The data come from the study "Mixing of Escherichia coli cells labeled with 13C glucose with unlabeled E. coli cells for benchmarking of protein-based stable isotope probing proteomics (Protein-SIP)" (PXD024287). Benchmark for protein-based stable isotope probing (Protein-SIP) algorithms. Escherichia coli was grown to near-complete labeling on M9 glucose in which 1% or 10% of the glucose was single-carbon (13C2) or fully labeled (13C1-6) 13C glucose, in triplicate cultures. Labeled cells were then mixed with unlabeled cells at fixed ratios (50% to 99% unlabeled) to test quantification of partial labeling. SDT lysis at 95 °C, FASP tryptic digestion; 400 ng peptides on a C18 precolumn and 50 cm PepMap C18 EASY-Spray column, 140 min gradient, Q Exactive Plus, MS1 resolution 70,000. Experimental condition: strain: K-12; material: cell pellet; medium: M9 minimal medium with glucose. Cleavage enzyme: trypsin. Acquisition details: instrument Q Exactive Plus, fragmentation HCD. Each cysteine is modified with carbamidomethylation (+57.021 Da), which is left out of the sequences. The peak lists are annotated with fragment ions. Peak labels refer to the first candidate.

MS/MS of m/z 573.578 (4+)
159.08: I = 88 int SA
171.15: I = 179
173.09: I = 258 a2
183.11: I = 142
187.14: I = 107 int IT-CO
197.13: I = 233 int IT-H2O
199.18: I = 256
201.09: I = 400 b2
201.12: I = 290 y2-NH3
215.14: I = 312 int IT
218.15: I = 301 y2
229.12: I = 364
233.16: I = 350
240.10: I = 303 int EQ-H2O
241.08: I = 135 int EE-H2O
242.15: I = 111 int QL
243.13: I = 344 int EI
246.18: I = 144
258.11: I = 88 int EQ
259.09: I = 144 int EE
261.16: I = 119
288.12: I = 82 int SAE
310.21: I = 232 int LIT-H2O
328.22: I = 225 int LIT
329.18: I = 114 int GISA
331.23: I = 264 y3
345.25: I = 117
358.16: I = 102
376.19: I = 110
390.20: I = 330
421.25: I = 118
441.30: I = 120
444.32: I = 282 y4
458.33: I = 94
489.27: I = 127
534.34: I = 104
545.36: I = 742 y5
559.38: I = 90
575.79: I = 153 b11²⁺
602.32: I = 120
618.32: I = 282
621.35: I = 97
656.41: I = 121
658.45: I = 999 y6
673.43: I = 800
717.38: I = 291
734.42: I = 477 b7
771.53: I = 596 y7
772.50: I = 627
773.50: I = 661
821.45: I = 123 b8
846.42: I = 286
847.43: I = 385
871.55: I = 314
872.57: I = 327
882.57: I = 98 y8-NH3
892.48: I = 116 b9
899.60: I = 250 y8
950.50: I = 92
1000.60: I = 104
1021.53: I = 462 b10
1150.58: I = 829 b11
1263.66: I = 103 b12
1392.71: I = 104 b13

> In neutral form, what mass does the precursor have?
Neutral mass = 4 × (m/z − 1.00728) = 2290.283 Da.

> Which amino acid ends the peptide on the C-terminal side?
The residue is lysine (K).

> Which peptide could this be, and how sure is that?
{"AEILHGISAEELEQLITLIAK": 0.99}
Likely also present: LFEVEVEVVNTLVVK (3+, m/z 573.00): y2 246.18, b2 261.16, y3 345.25, b3 390.20, y4 458.33, b4 489.27, y5 559.38, b5 618.32, y6 673.43, b6 717.38, b7 846.42, y9 1000.60